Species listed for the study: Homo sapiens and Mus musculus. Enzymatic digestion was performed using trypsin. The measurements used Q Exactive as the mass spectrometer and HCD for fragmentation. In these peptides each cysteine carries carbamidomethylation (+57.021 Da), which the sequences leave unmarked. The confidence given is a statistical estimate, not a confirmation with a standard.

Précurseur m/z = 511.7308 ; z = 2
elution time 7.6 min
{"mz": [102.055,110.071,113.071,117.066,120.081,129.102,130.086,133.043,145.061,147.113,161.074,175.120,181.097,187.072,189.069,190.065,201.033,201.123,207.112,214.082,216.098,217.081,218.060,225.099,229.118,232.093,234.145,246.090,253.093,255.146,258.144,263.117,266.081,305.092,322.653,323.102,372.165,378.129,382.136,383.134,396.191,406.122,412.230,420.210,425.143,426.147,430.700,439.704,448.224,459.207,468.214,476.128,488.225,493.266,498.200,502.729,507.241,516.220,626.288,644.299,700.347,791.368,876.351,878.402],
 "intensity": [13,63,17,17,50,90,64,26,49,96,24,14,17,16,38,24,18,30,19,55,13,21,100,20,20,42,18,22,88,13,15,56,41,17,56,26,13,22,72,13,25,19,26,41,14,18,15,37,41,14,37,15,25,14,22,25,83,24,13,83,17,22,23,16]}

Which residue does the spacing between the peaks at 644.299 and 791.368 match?
For a gap of 147.069, the match is phenylalanine (F), with residue mass 147.068.

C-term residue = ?
K, that is, lysine.

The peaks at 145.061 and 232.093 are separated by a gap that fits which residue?
The difference is 87.032, which corresponds to serine (S), residue mass 87.032.

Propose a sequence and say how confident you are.
  SGSFHSSGEK, probability 99%

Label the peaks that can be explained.
102.055 (immonium E); 110.071 (immonium H); 117.066 (a2); 120.081 (immonium F); 129.102 (y1-H2O); 130.086 (y1-NH3); 145.061 (b2); 147.113 (y1); 187.072 (internal-GE); 214.082 (b3-H2O); 225.099 (internal-HS); 232.093 (b3); 258.144 (y2-H2O); 322.653 (y6++); 372.165 (internal-SFH); 396.191 (y7++); 420.210 (y4); 430.700 (y8-H2O++); 439.704 (y8++); 459.207 (y9-H2O++); 468.214 (y9++); 488.225 (a5); 502.729 (parent-H2O++); 507.241 (y5); 516.220 (b5); 626.288 (y6-H2O); 644.299 (y6); 791.368 (y7); 876.351 (b9); 878.402 (y8)

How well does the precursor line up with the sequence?
Error in ppm: +0.5 (calculated m/z 511.7305).